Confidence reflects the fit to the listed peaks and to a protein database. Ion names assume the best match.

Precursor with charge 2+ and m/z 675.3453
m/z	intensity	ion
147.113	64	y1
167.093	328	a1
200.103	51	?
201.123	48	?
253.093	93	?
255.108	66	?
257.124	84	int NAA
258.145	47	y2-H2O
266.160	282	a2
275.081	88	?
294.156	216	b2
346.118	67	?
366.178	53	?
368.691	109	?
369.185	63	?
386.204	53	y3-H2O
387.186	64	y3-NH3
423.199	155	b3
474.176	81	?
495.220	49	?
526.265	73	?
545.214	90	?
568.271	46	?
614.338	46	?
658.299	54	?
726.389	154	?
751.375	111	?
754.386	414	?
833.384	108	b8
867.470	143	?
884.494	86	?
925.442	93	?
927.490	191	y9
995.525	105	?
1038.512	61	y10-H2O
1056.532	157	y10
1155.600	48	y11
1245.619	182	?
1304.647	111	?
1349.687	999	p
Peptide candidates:
#1 [Carbamidomethyl]-HVEPGNAAIQEK - long shot, 30%
#2 H[Carbamidomethyl]VEPGNAAIQEK - long shot, 10%
#3 anything else - toss-up, 60%

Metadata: The sample under study is from Mus musculus. The peptides result from digestion with trypsin. MS/MS acquired on timsTOF. Fragments with a clear isotope pattern were recalculated as singly charged ions.